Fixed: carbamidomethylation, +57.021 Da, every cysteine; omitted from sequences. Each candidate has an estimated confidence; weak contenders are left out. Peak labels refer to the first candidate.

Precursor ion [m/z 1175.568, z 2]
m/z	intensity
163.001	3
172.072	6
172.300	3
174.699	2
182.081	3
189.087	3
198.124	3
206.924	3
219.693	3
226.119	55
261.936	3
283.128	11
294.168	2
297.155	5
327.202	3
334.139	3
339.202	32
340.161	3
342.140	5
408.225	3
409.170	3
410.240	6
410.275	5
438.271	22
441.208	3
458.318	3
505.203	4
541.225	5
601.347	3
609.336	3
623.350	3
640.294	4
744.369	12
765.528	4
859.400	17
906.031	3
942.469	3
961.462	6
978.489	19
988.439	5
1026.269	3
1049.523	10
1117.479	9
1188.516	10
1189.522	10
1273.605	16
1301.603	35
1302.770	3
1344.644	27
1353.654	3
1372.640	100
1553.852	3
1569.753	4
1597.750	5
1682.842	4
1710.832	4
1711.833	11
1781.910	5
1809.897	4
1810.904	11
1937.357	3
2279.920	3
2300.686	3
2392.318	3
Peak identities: b12 at 1372.640; internal-PQ at 226.119; b11 at 1301.603; internal-PQI at 339.202; a12 at 1344.644; internal-PQIV at 438.271; y9 at 978.489; b7 at 859.400; a11 at 1273.605; b6 at 744.369; y2 at 283.128; b10 M+1 at 1189.522; b10 at 1188.516; y10 at 1049.523; b9 at 1117.479; y9-NH3 at 961.462; internal-LAPQ at 410.240; internal-NG at 172.072; internal-APQ at 297.155; y5 at 541.225; b14 at 1597.750; a16 at 1781.910; b8 at 988.439; y6 at 640.294; b16 at 1809.897; a15 at 1682.842; a14 at 1569.753; b15 at 1710.832; y1 at 182.081; internal-PQ-CO at 198.124; internal-PQIVNG at 609.336; y4-H2O at 409.170; internal-IVN at 327.202; internal-ST at 189.087
Assignment: MRELVDDEEALAPQIVNGSTY [99%]
PTMs: none
Chemical formula: C100H160N26O37S
Matched intensity: 81%
Backbone bonds with an ion: 12 of 20
Neutral mass: 2349.121 Da
Cleavage: one end was not made by the enzyme

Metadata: The protein sample was treated with trypsin for digestion. Which instrument? Q Exactive.